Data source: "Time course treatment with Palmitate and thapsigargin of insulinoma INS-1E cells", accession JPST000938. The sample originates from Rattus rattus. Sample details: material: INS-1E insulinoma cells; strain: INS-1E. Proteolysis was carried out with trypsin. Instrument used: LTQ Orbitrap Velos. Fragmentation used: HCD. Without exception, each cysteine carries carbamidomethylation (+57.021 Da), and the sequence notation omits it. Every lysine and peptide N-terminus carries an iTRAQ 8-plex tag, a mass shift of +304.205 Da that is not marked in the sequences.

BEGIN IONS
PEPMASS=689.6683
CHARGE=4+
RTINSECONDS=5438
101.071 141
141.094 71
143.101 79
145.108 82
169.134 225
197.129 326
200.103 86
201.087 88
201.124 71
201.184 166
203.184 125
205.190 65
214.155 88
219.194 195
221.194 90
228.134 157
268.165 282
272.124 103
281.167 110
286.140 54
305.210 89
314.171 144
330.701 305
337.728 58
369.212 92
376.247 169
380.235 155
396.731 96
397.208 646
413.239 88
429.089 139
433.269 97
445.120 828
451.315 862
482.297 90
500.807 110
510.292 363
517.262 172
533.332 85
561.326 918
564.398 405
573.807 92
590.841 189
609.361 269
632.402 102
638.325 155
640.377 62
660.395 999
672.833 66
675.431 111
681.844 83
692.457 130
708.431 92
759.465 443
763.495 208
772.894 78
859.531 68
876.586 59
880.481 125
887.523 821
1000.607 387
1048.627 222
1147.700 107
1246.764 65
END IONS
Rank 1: AGQVVQIPVAEIVVGDIAQIK 99%
Modifications: only the fixed ones
Formula: C111[13C]14H215N31[15N]2O35
Calculated monoisotopic mass: 2754.6469 Da
Precursor error: -1.0 ppm
Protein: Plasma membrane calcium-transporting ATPase 2 (Atp2b2, P11506)
Neutral mass: 2754.644 Da
Matched peaks:
immonium Q: 101.071
PV-CO internal: 169.134
PV internal: 197.129
AQ internal: 200.103
AE internal: 201.087
QV internal: 228.134
PVA internal: 268.165
VGD internal: 272.124
GDI internal: 286.140
tag ion: 305.210
AEI internal: 314.171
b(1): 376.247
PVAE internal: 397.208
VAEI internal: 413.239
b(2): 433.269
y(1): 451.315
PVAEI internal: 510.292
a(3): 533.332
b(3): 561.326
y(2): 564.398
PVAEIV internal: 609.361
a(4): 632.402
b(4): 660.395
y(3)-NH3: 675.431
y(3): 692.457
b(5): 759.465
y(4): 763.495
a(6): 859.531
y(5): 876.586
b(6): 887.523
b(7): 1000.607
y(7): 1048.627
y(8): 1147.700
y(9): 1246.764